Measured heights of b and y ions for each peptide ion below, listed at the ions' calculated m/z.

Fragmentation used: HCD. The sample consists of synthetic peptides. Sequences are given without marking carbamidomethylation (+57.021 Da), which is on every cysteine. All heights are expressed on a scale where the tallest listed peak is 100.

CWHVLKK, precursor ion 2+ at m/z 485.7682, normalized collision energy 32
147.113 ... 100.0 "y1"
275.208 ... 19.0 "y2"
388.292 ... 20.0 "y3"
484.176 ... 51.0 "b3"
487.360 ... 20.0 "y4"
583.245 ... 29.0 "b4"
624.419 ... 35.0 "y5"
696.329 ... 21.0 "b5"
824.424 ... 7.0 "b6"

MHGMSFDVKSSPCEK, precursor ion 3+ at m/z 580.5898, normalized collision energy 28
147.113 ... 7.0 "y1"
269.107 ... 67.0 "b2"
276.155 ... 3.0 "y2"
326.128 ... 9.0 "b3"
403.652 ... 2.0 "b7 2+"
418.203 ... 22.0 "y7 2+"
457.169 ... 4.0 "b4"
467.737 ... 56.0 "y8 2+"
525.250 ... 4.0 "y9 2+"
533.239 ... 19.0 "y4"
544.201 ... 3.0 "b5"
598.784 ... 4.0 "y10 2+"
620.271 ... 13.0 "y5"
642.300 ... 12.0 "y11 2+"
691.269 ... 3.0 "b6"
707.303 ... 70.0 "y6"
707.821 ... 6.0 "y12 2+"
736.331 ... 100.0 "y13 2+"
797.328 ... 2.0 "b14 2+"
804.861 ... 26.0 "y14 2+"
806.296 ... 41.0 "b7"
835.398 ... 17.0 "y7"
905.364 ... 13.0 "b8"
934.466 ... 5.0 "y8"
1049.493 ... 4.0 "y9"
1196.562 ... 2.0 "y10"
1283.594 ... 2.0 "y11"

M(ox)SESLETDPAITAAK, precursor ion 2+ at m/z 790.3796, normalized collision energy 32
147.113 ... 16.0 "y1"
218.150 ... 14.0 "y2"
235.075 ... 93.0 "b2"
289.187 ... 13.0 "y3"
364.117 ... 54.0 "b3"
390.235 ... 49.0 "y4"
444.245 ... 2.0 "y9 2+"
451.149 ... 15.0 "b4"
503.319 ... 13.0 "y5"
564.233 ... 3.0 "b5"
671.409 ... 100.0 "y7"
693.276 ... 4.0 "b6"
786.436 ... 18.0 "y8"
887.483 ... 51.0 "y9"
909.351 ... 3.0 "b8"
1016.526 ... 56.0 "y10"
1129.610 ... 21.0 "y11"
1216.642 ... 36.0 "y12"
1345.685 ... 10.0 "y13"
1432.717 ... 7.0 "y14"

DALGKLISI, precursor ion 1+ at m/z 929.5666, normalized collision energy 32
187.071 ... 12.0 "b2"
219.134 ... 2.0 "y2"
300.155 ... 25.0 "b3"
332.218 ... 1.0 "y3"
357.177 ... 24.0 "b4"
485.272 ... 23.0 "b5"
573.397 ... 6.0 "y5"
598.356 ... 100.0 "b6"
630.419 ... 7.0 "y6"
711.440 ... 34.0 "b7"
743.503 ... 2.0 "y7"
798.472 ... 6.0 "b8"
814.540 ... 1.0 "y8"

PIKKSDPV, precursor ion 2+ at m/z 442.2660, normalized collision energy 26
118.086 ... 1.0 "y1"
211.144 ... 24.0 "b2"
215.139 ... 100.0 "y2"
330.166 ... 3.0 "y3"
335.200 ... 14.0 "b6 2+"
337.198 ... 1.0 "y6 2+"
339.239 ... 4.0 "b3"
383.727 ... 23.0 "b7 2+"
393.740 ... 9.0 "y7 2+"
467.334 ... 4.0 "b4"
545.293 ... 13.0 "y5"
554.366 ... 3.0 "b5"
669.393 ... 75.0 "b6"
673.388 ... 92.0 "y6"
766.446 ... 1.0 "b7"
786.472 ... 33.0 "y7"

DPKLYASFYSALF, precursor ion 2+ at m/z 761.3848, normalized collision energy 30
166.086 ... 42.0 "y1"
213.087 ... 6.0 "b2"
279.170 ... 100.0 "y2"
341.182 ... 13.0 "b3"
350.207 ... 3.0 "y3"
437.239 ... 3.0 "y4"
454.266 ... 19.0 "b4"
461.737 ... 6.0 "b8 2+"
543.269 ... 20.0 "b9 2+"
586.785 ... 23.0 "b10 2+"
617.329 ... 31.0 "b5"
622.303 ... 7.0 "b11 2+"
688.366 ... 34.0 "b6"
775.398 ... 49.0 "b7"
905.440 ... 9.0 "y8"
922.467 ... 92.0 "b8"
1085.530 ... 20.0 "b9"
1172.562 ... 15.0 "b10"
1243.599 ... 56.0 "b11"

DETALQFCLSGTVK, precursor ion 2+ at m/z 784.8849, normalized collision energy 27
147.113 ... 10.0 "y1"
245.077 ... 43.0 "b2"
246.181 ... 7.0 "y2"
346.124 ... 39.0 "b3"
347.229 ... 6.0 "y3"
404.250 ... 19.0 "y4"
417.162 ... 55.0 "b4"
491.282 ... 26.0 "y5"
520.266 ... 4.0 "y9 2+"
530.246 ... 32.0 "b5"
576.808 ... 8.0 "y10 2+"
604.366 ... 15.0 "y6"
612.326 ... 2.0 "y11 2+"
658.304 ... 9.0 "b6"
662.850 ... 8.0 "y12 2+"
764.397 ... 44.0 "y7"
805.373 ... 6.0 "b7"
911.466 ... 100.0 "y8"
965.403 ... 2.0 "b8"
1039.524 ... 92.0 "y9"
1078.487 ... 1.0 "b9"
1152.608 ... 49.0 "y10"
1223.645 ... 18.0 "y11"
1324.693 ... 7.0 "y12"

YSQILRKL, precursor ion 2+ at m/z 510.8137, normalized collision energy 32
132.102 ... 5.0 "y1"
251.103 ... 25.0 "b2"
260.197 ... 11.0 "y2"
321.737 ... 3.0 "y5 2+"
379.161 ... 14.0 "b3"
385.766 ... 16.0 "y6 2+"
416.298 ... 25.0 "y3"
429.282 ... 61.0 "y7 2+"
445.266 ... 5.0 "b7 2+"
492.245 ... 5.0 "b4"
529.382 ... 81.0 "y4"
642.466 ... 100.0 "y5"
761.430 ... 6.0 "b6"
770.525 ... 85.0 "y6"
857.557 ... 84.0 "y7"
889.525 ... 3.0 "b7"